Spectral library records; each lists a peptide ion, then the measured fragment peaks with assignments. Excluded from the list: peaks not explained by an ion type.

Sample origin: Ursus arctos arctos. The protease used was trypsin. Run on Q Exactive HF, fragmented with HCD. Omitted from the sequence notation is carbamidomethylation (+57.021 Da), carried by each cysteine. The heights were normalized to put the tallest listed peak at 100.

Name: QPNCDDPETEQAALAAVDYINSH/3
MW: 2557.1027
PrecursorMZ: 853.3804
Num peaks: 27
200.10 24 internal QA
213.09 23 internal DP
231.10 28 internal ET
240.10 35 internal EQ-H2O
243.11 41 y2+
256.17 24 internal AAL
258.11 28 internal EQ
323.14 21 b3-NH3+
357.15 78 y3+
359.16 37 internal TEQ
470.24 39 y4+
598.19 18 b5-NH3+
633.30 68 y5+
656.29 22 internal PETEQA
712.23 40 b6-H2O+
713.22 55 b6-NH3+
730.24 57 b6+
748.33 71 y6+
847.40 70 y7+
918.43 95 y8+
956.34 96 b8+
989.47 100 y9+
1039.38 42 b9-H2O+
1057.39 54 b9+
1102.56 50 y10+
1173.60 29 y11+
1186.43 48 b10+
Est. probability: 0.98

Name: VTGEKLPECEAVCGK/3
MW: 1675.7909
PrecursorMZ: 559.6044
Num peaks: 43
129.10 57 y1-H2O+
133.04 6 imm C(cam)
147.11 3 y1+
159.08 5 internal TG
173.13 35 a2+
183.11 2 b2-H2O+
201.12 14 b2+
204.13 8 y2+
227.10 4 internal PE
240.13 10 b3-H2O+
258.15 3 b3+
288.12 5 internal TGE
290.08 3 internal EC
297.15 3 internal GEK-H2O
315.16 5 internal GEK
346.15 4 y3-H2O+
361.12 4 internal CEA
364.16 31 y3+
371.23 3 internal EKL
387.13 4 internal PEC
416.21 7 internal TGEK
428.25 29 internal GEKL
460.19 3 internal CEAV
463.23 12 y4+
516.17 6 internal PECE
525.22 10 y9++
534.27 14 y5+
587.21 11 internal PECEA
628.36 4 b6+
645.31 2 y6-H2O+
645.81 5 y11++
663.31 10 y6+
686.28 10 internal PECEAV
738.84 5 y13++
789.37 7 y14++
789.87 8 y14++ iso1
806.31 2 y7-NH3+
823.34 13 y7+
952.39 6 y8+
1031.43 5 y9-H2O+
1032.41 2 y9-NH3+
1049.44 100 y9+
1162.52 15 y10+
Est. probability: 0.99